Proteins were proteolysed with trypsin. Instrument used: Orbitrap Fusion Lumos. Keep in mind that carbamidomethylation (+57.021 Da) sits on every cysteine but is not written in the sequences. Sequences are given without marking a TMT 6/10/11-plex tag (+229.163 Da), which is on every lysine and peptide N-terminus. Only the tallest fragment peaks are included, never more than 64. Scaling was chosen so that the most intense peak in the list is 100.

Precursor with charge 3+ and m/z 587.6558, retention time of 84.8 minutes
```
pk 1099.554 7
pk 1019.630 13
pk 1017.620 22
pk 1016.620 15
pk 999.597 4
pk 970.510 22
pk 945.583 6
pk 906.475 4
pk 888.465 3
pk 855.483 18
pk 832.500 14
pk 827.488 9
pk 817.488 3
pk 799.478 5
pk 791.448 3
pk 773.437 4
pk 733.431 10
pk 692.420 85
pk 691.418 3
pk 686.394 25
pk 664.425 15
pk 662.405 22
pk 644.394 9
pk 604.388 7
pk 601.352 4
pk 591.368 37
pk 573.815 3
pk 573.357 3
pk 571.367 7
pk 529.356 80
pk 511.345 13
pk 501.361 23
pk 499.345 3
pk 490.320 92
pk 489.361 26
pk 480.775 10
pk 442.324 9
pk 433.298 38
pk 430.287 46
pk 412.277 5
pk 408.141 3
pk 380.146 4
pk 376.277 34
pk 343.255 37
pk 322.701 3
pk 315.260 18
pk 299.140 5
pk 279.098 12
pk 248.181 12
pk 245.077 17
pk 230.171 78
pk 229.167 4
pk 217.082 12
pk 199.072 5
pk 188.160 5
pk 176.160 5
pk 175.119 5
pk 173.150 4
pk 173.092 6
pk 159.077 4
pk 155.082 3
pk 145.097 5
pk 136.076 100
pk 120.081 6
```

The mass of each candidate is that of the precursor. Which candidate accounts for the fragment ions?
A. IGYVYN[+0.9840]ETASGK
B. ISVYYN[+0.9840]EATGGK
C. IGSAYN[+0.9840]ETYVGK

(B)
Count the b and y ions that match: 7 for A, 14 for B and 3 for C.

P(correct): 99%
Explained peaks:
  376.277 y1
  433.298 y2
  490.320 y3
  591.368 y4
  662.405 y5
  791.448 y6
  906.475 y7
  343.255 b1
  430.287 b2
  529.356 b3
  692.420 b4
  855.483 b5
  970.510 b6
  1099.554 b7
  573.357 y4-H2O
  644.394 y5-H2O
  322.701 y5-H2O^2
  773.437 y6-H2O
  888.465 y7-H2O
  412.277 b2-H2O
  511.345 b3-H2O
  315.260 a1
  501.361 a3
  664.425 a4
  827.488 a5
  145.097 internal-AT-CO
  155.082 internal-AT-H2O
  159.077 internal-TG
  173.092 internal-AT
  217.082 internal-N[+0.9840]E-CO
  245.077 internal-N[+0.9840]E
  279.098 internal-YN[+0.9840]
  408.141 internal-YN[+0.9840]E
  136.076 Y immonium
  230.171 tag ion